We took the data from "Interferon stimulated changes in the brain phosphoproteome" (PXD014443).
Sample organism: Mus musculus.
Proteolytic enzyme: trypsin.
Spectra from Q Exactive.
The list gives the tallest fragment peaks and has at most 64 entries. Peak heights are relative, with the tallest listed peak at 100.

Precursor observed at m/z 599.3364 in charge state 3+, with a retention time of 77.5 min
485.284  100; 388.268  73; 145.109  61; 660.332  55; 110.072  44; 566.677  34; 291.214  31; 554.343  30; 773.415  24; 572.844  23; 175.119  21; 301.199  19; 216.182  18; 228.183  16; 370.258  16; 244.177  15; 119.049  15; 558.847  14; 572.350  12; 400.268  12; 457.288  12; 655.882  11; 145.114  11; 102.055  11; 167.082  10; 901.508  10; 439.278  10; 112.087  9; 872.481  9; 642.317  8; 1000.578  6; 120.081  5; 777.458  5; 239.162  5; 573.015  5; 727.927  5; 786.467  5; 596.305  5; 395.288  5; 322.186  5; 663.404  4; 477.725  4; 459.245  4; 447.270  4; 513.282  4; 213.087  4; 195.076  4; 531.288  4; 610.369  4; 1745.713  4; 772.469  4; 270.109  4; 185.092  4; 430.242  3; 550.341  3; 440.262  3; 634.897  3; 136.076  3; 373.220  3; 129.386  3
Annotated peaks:
m/z 291.214: y1
m/z 388.268: y2
m/z 244.177: b1
m/z 373.220: b2
m/z 430.242: b3
m/z 531.288: b4
m/z 660.332: b5
m/z 773.415: b6
m/z 872.481: b7
m/z 572.844: b8++
m/z 370.258: y2-H2O
m/z 457.288: y3-H3PO4
m/z 554.343: y4-H3PO4
m/z 634.897: y9-H3PO4++
m/z 663.404: y10-H3PO4++
m/z 727.927: y11-H3PO4++
m/z 513.282: b4-H2O
m/z 642.317: b5-H2O
m/z 655.882: b10-H3PO4++
m/z 216.182: a1
m/z 566.677: parent-H3PO4+++
m/z 102.055: E immonium
m/z 145.109: cleaved tag
Ranking:
- [+144.1021]-VEGTEIVK[+144.1021]PS[+79.9663]PK[+144.1021] (prob. 0.99)
Mods: an iTRAQ 4-plex tag on the N-terminus, an iTRAQ 4-plex tag on K8, phosphorylation on S10 and an iTRAQ 4-plex tag on K12; Explained intensity: 53%; Bonds covered: 10 of 11; Source protein: E3 ubiquitin-protein ligase RBBP6 (Rbbp6, P97868); Protein positions: 1170-1181; Species: Mus musculus; Observed mass: 1794.987 Da